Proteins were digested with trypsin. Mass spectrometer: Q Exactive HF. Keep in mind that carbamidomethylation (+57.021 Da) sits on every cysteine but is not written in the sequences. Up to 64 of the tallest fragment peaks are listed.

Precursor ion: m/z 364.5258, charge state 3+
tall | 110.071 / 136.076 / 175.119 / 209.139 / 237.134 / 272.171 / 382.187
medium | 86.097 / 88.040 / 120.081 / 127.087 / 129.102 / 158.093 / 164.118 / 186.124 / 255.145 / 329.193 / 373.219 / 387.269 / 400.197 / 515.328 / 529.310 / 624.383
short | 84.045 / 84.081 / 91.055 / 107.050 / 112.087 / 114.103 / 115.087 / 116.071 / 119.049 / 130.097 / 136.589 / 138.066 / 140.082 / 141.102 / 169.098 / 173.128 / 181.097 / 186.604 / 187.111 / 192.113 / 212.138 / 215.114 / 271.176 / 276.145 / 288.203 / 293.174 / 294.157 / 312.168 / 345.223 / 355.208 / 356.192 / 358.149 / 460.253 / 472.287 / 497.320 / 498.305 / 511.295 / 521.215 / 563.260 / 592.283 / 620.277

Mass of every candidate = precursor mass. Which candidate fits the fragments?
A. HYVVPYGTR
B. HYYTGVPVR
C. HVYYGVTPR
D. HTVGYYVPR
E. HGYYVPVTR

C - HVYYGVTPR. Per candidate, the matched b and y ions number 2 for A, 2 for B, 11 for C, 4 for D and 5 for E.

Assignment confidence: 0.99
What each peak is: immonium H at 110.071, immonium R-NH3 at 112.087, immonium Y at 136.076, y2^2 at 136.589, y1-NH3 at 158.093, y1 at 175.119, y3^2 at 187.111, a2 at 209.139, b2 at 237.134, y2-NH3 at 255.145, y2 at 272.171, y3-H2O at 355.208, y3-NH3 at 356.192, y3 at 373.219, b3-H2O at 382.187, b3 at 400.197, y4 at 472.287, y5-H2O at 511.295, y5 at 529.310, b4 at 563.260, a5 at 592.283, b5 at 620.277